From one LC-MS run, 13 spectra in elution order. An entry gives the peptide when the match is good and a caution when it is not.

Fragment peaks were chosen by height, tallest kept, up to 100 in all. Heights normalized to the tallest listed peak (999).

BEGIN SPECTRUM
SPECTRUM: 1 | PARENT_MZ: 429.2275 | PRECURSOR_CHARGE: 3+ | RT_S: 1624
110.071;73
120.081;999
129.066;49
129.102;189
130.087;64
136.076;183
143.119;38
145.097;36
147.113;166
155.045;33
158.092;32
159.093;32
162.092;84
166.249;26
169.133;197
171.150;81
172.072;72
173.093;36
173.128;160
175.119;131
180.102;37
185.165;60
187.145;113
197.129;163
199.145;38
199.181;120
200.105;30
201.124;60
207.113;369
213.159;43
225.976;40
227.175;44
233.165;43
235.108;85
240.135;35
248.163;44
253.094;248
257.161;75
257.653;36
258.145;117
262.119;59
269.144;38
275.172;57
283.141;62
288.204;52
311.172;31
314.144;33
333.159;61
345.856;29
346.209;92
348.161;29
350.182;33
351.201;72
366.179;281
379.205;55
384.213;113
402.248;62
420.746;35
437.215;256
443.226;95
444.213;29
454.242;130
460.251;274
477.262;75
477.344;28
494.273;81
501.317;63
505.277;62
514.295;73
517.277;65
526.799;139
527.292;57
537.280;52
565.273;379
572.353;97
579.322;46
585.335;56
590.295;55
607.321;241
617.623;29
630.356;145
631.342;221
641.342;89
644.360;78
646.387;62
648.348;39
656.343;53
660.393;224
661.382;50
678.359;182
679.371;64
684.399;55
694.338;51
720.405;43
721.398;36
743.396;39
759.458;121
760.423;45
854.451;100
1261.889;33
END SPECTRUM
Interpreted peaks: 147.11 y1 | 275.17 y2 | 346.21 y3 | 460.25 y4 | 607.32 y5 | 720.41 y6 | 253.09 b2 | 366.18 b3 | 437.22 b4 | 565.27 b5 | 283.14 b5++ | 678.36 b6 | 129.10 y1-H2O | 130.09 y1-NH3 | 257.16 y2-H2O | 258.15 y2-NH3 | 443.23 y4-NH3 | 590.30 y5-NH3 | 537.28 a5 | 314.14 internal NAQ | 333.16 internal FNA | 110.07 imm. H | 120.08 imm. F
Sequences that fit:
1) DHLAQLFNAQK at M+1	secure, 99%
Modified residues: none
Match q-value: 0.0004
Neutral mass: 1284.661 Da (M+1 peak)

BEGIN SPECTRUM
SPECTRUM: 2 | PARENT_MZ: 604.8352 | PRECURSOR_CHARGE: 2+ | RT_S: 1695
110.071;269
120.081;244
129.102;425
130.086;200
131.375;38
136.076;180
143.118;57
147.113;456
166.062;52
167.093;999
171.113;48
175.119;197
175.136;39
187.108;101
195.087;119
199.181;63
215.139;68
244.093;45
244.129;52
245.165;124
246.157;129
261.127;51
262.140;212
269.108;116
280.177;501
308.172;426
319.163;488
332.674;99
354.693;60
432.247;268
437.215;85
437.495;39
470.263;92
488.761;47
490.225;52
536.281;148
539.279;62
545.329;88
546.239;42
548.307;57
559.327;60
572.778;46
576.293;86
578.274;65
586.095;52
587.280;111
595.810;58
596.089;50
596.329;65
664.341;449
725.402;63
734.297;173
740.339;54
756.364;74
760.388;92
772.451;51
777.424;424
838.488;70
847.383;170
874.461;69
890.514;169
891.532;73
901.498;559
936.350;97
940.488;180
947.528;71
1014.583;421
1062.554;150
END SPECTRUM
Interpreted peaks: 147.11 y1 | 262.14 y2 | 319.16 y3 | 432.25 y4 | 545.33 y5 | 772.45 y7 | 901.50 y8 | 1014.58 y9 | 308.17 b2 | 437.22 b3 | 536.28 b4 | 664.34 b5 | 332.67 b5++ | 777.42 b6 | 890.51 b7 | 947.53 b8 | 1062.55 b9 | 129.10 y1-H2O | 130.09 y1-NH3 | 244.13 y2-H2O | 167.09 a1 | 280.18 a2 | 143.12 internal LG-CO | 171.11 internal LG | 470.26 internal IEVQ | 110.07 imm. H
Sequences that fit:
1) H(+57.02)IEVQILGDK	favoured, 70%
2) (+57.02)-HIEVQILGDK	outside chance, 15%
Neutral mass: 1207.656 Da

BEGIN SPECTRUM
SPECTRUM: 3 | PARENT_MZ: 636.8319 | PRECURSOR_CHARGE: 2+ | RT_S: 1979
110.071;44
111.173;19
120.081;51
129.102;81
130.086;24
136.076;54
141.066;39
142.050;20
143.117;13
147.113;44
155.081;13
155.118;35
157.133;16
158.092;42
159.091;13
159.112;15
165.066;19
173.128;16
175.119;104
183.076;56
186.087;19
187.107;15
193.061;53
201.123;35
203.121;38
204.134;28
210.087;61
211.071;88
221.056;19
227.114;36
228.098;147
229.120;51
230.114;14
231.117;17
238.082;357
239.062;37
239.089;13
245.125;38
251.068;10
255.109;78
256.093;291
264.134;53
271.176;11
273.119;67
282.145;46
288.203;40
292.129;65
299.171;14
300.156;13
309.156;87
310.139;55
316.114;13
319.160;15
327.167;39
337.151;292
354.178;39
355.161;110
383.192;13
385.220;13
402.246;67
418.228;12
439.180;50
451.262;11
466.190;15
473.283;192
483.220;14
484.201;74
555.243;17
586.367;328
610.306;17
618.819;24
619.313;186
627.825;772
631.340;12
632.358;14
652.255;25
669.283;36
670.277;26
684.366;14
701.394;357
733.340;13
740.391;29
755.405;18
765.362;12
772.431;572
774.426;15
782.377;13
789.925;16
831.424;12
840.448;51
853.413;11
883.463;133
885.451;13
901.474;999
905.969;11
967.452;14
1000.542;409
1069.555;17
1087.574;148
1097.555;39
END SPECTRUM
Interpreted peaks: 175.12 y1 | 288.20 y2 | 402.25 y3 | 473.28 y4 | 586.37 y5 | 701.39 y6 | 772.43 y7 | 901.47 y8 | 1000.54 y9 | 1087.57 y10 | 186.09 b1 | 273.12 b2 | 271.18 y2-NH3 | 385.22 y3-NH3 | 684.37 y6-NH3 | 755.41 y7-NH3 | 883.46 y8-H2O | 1069.56 y10-H2O | 255.11 b2-H2O | 256.09 b2-NH3 | 354.18 b3-H2O | 355.16 b3-NH3 | 483.22 b4-H2O | 484.20 b4-NH3 | 555.24 b5-NH3 | 669.28 b6-H2O | 853.41 b8-H2O | 967.45 b9-H2O | 158.09 a1 | 245.13 a2 | 627.83 p-H2O++ | 159.11 internal SV-CO | 187.11 internal SV | 201.12 internal VE-CO | 229.12 internal VE | 282.15 internal VEA-H2O | 299.17 internal IAN | 300.16 internal VEA | 316.11 internal EAD
Sequences that fit:
1) (+57.02)-QSVEADIANLR	favoured, 65%
Neutral mass: 1271.649 Da

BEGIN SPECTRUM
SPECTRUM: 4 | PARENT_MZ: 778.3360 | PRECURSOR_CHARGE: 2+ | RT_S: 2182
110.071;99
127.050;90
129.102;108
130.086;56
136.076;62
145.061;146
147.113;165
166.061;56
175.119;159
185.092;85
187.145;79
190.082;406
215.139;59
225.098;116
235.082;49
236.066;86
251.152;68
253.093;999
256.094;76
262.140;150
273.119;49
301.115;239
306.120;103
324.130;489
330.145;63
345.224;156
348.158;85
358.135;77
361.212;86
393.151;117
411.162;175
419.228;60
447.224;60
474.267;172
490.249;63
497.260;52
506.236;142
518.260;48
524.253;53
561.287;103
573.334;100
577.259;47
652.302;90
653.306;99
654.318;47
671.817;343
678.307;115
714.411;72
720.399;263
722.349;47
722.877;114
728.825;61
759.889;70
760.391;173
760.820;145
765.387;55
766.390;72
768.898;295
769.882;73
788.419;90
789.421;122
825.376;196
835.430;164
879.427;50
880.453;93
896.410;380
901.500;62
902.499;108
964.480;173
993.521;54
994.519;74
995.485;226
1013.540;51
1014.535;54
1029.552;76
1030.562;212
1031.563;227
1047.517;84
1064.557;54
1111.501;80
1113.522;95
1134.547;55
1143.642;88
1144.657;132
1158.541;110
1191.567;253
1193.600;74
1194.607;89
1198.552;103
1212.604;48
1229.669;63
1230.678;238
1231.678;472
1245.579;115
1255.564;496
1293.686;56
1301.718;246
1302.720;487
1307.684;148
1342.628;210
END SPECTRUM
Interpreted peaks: 175.12 y1 | 345.22 y3 | 474.27 y4 | 573.33 y5 | 720.40 y6 | 835.43 y7 | 964.48 y8 | 1111.50 y9 | 1198.55 y10 | 1255.56 y11 | 301.12 b2 | 358.14 b3 | 1047.52 y9-CH4SO | 1134.55 y10-CH4SO | 1191.57 y11-CH4SO | 145.06 a1 | 273.12 a2
Sequences that fit:
1) (+57.02)-DQGSM(+15.99)EDFVEGLR	favoured, 65%
2) D(+57.02)QGSM(+15.99)EDFVEGLR	outside chance, 5%
Neutral mass: 1554.657 Da

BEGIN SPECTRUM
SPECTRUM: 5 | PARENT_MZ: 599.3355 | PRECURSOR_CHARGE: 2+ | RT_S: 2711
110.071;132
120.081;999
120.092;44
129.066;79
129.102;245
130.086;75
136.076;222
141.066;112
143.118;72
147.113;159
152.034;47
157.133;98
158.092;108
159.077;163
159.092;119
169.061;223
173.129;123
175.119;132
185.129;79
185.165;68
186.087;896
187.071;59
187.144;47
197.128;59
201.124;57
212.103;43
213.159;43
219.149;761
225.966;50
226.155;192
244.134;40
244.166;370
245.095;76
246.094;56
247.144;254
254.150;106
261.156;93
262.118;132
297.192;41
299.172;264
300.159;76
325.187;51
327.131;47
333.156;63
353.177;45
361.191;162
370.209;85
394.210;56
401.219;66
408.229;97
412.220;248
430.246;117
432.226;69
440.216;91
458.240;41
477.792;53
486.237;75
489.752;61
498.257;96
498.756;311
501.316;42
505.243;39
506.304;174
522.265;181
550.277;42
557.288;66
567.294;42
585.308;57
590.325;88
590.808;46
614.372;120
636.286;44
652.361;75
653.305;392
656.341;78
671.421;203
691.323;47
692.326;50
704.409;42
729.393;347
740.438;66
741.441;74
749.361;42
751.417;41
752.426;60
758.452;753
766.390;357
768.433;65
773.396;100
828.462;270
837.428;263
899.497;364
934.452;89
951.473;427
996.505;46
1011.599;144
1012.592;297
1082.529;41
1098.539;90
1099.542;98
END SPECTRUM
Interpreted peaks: 147.11 y1 | 244.17 y2 | 430.25 y3 | 614.37 y5 | 729.39 y6 | 828.46 y7 | 899.50 y8 | 1012.59 y9 | 186.09 b2 | 299.17 b3 | 370.21 b4 | 768.43 b8 | 129.10 y1-H2O | 130.09 y1-NH3 | 226.16 y2-H2O | 169.06 b2-NH3 | 158.09 a2 | 590.33 p-H2O++ | 486.24 internal N(+0.98)ALW | 159.09 imm. W
Sequences that fit:
1) GQIAVN(+0.98)ALWPK	secure, 99%
Modified residues: deamidation on N6
Precursor error: +0.9 ppm
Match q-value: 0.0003
Neutral mass: 1196.656 Da

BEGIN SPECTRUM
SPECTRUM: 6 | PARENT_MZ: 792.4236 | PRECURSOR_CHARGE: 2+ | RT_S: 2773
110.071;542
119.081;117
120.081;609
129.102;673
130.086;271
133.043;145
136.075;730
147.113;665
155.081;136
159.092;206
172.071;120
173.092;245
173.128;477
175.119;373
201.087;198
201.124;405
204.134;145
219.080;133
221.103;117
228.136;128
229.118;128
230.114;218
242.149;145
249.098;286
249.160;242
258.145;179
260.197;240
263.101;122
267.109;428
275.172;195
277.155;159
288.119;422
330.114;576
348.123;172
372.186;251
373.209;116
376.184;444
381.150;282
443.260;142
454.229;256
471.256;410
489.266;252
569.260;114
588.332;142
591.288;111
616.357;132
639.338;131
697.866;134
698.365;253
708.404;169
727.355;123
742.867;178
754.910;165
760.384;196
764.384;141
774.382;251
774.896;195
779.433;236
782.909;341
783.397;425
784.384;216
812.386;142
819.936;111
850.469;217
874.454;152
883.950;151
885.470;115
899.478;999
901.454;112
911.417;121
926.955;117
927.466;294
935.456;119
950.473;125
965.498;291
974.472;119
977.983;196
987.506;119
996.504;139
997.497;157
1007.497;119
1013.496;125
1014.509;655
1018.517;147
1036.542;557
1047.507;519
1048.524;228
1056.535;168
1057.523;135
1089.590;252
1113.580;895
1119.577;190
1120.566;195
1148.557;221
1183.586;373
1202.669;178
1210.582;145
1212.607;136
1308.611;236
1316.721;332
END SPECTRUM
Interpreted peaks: 147.11 y1 | 204.13 y2 | 376.18 y4 | 489.27 y5 | 588.33 y6 | 899.48 y9 | 1014.51 y10 | 1113.58 y11 | 201.12 b2 | 258.15 b3 | 372.19 b4 | 471.26 b5 | 996.50 b10 | 129.10 y1-H2O | 130.09 y1-NH3 | 454.23 b5-NH3 | 173.13 a2 | 443.26 a5 | 639.34 internal PDVVIN(+0.98)
Sequences that fit:
1) SLGNVVDPDVVIN(+0.98)GGK	probable, 85%
Modified residues: deamidation on N13
Precursor error: +7.8 ppm
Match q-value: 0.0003
Neutral mass: 1582.833 Da

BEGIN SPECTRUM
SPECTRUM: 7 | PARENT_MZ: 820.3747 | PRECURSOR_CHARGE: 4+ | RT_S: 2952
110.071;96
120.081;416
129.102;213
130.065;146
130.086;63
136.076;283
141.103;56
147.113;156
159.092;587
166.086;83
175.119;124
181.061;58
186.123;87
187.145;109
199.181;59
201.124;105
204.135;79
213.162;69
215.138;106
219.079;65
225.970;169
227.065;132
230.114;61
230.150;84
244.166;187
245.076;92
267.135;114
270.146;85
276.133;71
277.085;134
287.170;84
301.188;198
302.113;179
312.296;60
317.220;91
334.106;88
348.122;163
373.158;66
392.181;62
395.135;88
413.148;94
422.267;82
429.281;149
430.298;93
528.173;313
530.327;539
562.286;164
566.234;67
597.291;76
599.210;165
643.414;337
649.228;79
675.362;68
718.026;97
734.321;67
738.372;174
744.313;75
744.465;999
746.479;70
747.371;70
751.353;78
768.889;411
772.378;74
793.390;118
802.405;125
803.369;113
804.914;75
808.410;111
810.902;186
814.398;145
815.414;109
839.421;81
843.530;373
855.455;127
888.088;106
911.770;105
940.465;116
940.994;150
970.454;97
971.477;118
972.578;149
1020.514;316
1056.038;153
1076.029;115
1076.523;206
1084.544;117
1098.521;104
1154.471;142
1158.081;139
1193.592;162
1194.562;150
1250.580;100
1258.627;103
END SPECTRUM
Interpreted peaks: 147.11 y1 | 244.17 y2 | 429.28 y3 | 530.33 y4 | 643.41 y5 | 744.47 y6 | 843.53 y7 | 422.27 y7++ | 972.58 y8 | 804.91 y14++ | 855.46 y15++ | 1020.51 y18++ | 1084.54 y19++ | 1158.08 y20++ | 772.38 y20+++ | 1193.59 y21++ | 888.09 y23+++ | 911.77 y24+++ | 245.08 b2 | 129.10 y1-H2O | 130.09 y1-NH3 | 1076.03 y19-NH3++ | 227.07 b2-H2O | 413.15 b3-H2O | 528.17 b4-H2O | 599.21 b5-H2O | 187.15 internal TI-CO | 201.12 internal VT | 215.14 internal TI | 219.08 internal AM(+15.99) | 276.13 internal FQ | 277.09 internal M(+15.99)E | 287.17 internal TK(+57.02) | 302.11 internal DW | 334.11 internal DAM(+15.99) | 348.12 internal AM(+15.99)E | 110.07 imm. H | 120.08 imm. F | 159.09 imm. W | 1076.52 y19-NH3++ M+1
Sequences that fit:
1) EDWDAM(+15.99)EAFQC(+57.02)AVTHAEGNQEVTITK(+57.02)PK	favoured, 70%
Neutral mass: 3277.470 Da

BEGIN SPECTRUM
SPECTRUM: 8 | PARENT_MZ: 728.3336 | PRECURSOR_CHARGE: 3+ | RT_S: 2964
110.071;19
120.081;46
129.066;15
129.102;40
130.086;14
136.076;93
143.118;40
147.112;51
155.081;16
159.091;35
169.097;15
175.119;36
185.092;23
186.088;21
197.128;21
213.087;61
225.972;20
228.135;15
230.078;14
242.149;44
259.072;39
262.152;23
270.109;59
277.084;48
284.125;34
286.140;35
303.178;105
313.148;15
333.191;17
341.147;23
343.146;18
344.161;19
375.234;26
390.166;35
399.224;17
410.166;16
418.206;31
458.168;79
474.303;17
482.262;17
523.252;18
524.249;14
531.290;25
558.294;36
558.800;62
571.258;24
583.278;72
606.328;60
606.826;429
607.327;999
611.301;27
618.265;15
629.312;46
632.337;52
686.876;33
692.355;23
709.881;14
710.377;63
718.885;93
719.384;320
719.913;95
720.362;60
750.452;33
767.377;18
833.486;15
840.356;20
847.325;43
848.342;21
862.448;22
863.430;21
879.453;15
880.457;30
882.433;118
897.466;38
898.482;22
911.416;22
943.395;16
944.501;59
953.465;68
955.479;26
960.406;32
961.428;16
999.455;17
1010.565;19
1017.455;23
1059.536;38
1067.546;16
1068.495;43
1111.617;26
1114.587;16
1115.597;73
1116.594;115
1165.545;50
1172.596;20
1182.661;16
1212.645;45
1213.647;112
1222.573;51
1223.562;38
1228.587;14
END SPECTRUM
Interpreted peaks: 175.12 y1 | 303.18 y2 | 418.21 y3 | 531.29 y4 | 632.34 y5 | 882.43 y7 | 953.47 y8 | 1068.50 y9 | 1165.55 y10 | 583.28 y10++ | 1222.57 y11 | 277.08 b2 | 390.17 b3 | 618.27 b5 | 847.33 b7 | 960.41 b8 | 1017.46 b9 | 213.09 b2-CH4SO | 259.07 b2-H2O | 943.40 b8-NH3 | 136.08 imm. Y
Sequences that fit:
1) EM(+15.99)IPMNDLGPDAYSTLDQR at M+1	secure, 98%
Modified residues: oxidation on M2
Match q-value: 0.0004
Neutral mass: 2181.979 Da (M+1 peak)

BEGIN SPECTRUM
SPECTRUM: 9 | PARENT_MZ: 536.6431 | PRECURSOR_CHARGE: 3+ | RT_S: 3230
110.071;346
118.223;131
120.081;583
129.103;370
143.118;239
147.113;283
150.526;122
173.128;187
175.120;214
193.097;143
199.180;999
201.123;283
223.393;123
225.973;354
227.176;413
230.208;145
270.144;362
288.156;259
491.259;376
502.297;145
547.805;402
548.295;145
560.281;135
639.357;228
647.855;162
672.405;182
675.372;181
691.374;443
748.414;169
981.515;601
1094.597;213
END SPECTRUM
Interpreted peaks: 175.12 y1 | 502.30 y4 | 639.36 y5 | 981.52 y8 | 491.26 y8++ | 1094.60 y9 | 547.81 y9++ | 647.86 y11++ | 691.37 y12++ | 227.18 b2 | 199.18 a2 | 173.13 internal LS-CO | 201.12 internal LS | 270.14 internal LSS-H2O | 288.16 internal LSS | 110.07 imm. H
Sequences that fit:
1) LLSSLLN(+0.98)NLHVVER	uncertain, 55%
2) LLSSLLNN(+0.98)LHVVER	uncertain, 45%
Neutral mass: 1606.907 Da

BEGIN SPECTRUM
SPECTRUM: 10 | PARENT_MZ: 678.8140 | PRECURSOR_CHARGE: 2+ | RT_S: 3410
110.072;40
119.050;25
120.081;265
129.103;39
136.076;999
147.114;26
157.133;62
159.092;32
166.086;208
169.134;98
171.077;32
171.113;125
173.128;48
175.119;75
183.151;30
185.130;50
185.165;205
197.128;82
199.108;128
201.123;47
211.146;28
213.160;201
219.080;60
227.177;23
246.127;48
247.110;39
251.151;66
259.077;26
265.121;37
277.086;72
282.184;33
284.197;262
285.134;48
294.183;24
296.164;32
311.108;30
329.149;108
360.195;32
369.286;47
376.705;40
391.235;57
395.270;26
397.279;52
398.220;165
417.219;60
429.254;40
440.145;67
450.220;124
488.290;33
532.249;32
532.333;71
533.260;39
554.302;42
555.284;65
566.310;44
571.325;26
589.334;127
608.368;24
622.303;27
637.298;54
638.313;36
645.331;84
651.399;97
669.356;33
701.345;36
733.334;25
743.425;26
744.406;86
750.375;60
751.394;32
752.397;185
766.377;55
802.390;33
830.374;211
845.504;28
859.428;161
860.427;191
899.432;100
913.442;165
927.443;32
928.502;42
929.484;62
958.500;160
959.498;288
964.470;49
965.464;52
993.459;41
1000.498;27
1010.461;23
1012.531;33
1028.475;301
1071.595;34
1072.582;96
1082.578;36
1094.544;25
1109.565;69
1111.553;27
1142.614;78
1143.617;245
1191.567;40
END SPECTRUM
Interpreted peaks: 166.09 y1 | 329.15 y2 | 199.11 b2 | 296.16 b3 | 589.33 b6 | 752.40 b7 | 899.43 b8 | 1028.48 b9 | 1191.57 y10-CH4SO | 571.33 b6-H2O | 1010.46 b9-H2O | 171.11 a2 | 294.18 internal PPV | 391.24 internal PPPV | 488.29 internal PPPPV | 120.08 imm. F | 136.08 imm. Y
Sequences that fit:
1) TPPPPVYM(+15.99)EYF	secure, 99%
Modified residues: oxidation on M8
Precursor error: +2.0 ppm
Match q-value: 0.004
Neutral mass: 1355.613 Da

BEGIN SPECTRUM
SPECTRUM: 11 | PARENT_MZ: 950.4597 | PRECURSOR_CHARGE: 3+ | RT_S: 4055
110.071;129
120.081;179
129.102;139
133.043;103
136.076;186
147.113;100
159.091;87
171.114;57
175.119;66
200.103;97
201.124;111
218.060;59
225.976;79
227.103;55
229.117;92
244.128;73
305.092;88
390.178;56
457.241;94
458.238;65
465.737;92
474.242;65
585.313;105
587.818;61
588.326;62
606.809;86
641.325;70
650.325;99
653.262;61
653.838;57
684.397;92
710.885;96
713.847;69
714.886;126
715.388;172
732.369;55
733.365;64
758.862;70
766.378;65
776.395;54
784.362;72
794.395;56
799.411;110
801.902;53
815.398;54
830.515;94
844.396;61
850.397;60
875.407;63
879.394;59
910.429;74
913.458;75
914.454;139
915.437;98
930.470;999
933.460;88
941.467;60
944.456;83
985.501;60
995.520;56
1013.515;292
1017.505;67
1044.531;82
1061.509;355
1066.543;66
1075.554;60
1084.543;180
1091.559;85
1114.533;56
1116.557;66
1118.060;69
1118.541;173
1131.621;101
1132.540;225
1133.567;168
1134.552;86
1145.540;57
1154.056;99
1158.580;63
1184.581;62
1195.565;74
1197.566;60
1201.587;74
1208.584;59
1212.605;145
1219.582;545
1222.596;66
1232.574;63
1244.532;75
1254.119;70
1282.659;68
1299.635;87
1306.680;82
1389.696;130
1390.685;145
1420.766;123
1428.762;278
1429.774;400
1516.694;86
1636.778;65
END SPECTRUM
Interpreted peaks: 147.11 y1 | 457.24 y3 | 732.37 y5 | 930.47 y7 | 465.74 y7++ | 1061.51 y8 | 1132.54 y9 | 1219.58 y10 | 1389.70 y12 | 1636.78 y14 | 229.12 b2 | 585.31 b5 | 684.40 b6 | 799.41 b7 | 914.45 b8 | 1013.52 b9 | 1084.54 b10 | 1212.61 b11 | 606.81 b11++ | 1299.64 b12 | 650.33 b12++ | 1516.69 b14 | 758.86 b14++ | 815.40 b15++ | 129.10 y1-H2O | 913.46 y7-NH3 | 1114.53 y9-H2O | 1201.59 y10-H2O | 995.52 b9-H2O | 1066.54 b10-H2O | 1195.57 b11-NH3 | 641.33 b12-H2O++ | 850.40 b16-NH3++ | 201.12 a2 | 944.46 p-NH3+++ | 171.11 internal VA | 200.10 internal AQ | 218.06 internal C(+57.02)G | 244.13 internal DK | 305.09 internal SC(+57.02)G | 784.36 internal PTFQFY | 120.08 imm. F | 133.04 imm. C(cam) | 136.08 imm. Y
Sequences that fit:
1) LDIDKVDDVAQSC(+57.02)GISAMPTFQFYK at M+1	secure, 99%
Modified residues: carbamidomethylation on C13
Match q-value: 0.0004
Neutral mass: 2848.357 Da (M+1 peak)

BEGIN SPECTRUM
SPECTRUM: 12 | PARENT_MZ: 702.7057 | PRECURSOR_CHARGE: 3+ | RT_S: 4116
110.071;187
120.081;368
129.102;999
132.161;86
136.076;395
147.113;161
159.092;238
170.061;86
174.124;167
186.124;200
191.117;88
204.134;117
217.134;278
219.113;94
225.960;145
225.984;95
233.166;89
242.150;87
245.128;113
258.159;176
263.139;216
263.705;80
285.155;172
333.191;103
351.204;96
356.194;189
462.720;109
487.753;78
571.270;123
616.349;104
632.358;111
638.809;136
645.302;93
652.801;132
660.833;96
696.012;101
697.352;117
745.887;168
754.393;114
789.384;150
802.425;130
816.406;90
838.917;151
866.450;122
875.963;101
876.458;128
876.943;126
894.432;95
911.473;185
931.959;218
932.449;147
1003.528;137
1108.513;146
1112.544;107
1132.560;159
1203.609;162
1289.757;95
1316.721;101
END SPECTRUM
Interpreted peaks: 147.11 y1 | 632.36 y5 | 1003.53 y8 | 1132.56 y9 | 1203.61 y10 | 1316.72 y11 | 745.89 y13++ | 802.43 y14++ | 875.96 y15++ | 911.47 y16++ | 285.16 b2 | 356.19 b3 | 616.35 b5 | 129.10 a1 | 120.08 imm. F | 876.46 y15++ M+1
Sequences that fit:
1) (+57.02)-VQAFLSSLAEEELEEVKK	favoured, 70%
Neutral mass: 2105.095 Da

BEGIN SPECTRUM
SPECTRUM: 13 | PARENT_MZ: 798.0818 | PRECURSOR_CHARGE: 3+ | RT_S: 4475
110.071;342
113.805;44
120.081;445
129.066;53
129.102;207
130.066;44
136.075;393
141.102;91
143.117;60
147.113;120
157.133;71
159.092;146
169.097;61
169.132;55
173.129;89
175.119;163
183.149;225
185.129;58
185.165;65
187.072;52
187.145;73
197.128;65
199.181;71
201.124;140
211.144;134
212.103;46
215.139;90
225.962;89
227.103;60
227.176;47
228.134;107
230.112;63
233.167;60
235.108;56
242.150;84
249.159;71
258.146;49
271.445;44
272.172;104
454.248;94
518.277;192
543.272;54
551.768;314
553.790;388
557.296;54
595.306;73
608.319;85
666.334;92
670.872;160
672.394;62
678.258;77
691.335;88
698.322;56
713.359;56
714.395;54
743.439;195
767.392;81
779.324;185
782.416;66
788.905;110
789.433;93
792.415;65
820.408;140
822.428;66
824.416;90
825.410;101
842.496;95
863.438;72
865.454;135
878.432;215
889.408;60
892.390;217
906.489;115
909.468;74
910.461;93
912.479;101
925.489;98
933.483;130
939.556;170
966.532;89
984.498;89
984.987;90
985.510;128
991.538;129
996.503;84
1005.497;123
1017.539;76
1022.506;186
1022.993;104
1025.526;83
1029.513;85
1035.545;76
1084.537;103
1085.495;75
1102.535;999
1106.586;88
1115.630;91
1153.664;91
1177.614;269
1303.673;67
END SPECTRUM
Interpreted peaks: 175.12 y1 | 678.26 y5 | 779.32 y6 | 892.39 y7 | 1005.50 y8 | 1102.54 y9 | 551.77 y9++ | 608.32 y10++ | 169.10 b2 | 666.33 b7 | 1035.55 b10 | 1106.59 b11 | 1177.61 b12 | 1084.54 y9-H2O | 1085.50 y9-NH3 | 1017.54 b10-H2O | 141.10 a2 | 792.42 p-NH3+++ | 595.31 internal PDTPAL
Sequences that fit:
1) APDTPALLQQAALPLLTNDNC(+57.02)R	secure, 99%
Modified residues: carbamidomethylation on C21
Precursor error: +0.8 ppm
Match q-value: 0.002
Neutral mass: 2391.224 Da

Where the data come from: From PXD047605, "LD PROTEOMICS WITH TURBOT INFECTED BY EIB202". The material is from Scophthalmus maximus. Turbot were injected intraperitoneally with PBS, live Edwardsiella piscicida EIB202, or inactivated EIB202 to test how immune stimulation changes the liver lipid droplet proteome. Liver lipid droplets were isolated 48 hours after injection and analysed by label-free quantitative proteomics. Conditions of this sample: material: liver lipid droplets; time: 48 hours post-injection; treatment: PBS injection (control). The peptides result from digestion with trypsin. The measurements used Q Exactive HF as the mass spectrometer and HCD for fragmentation.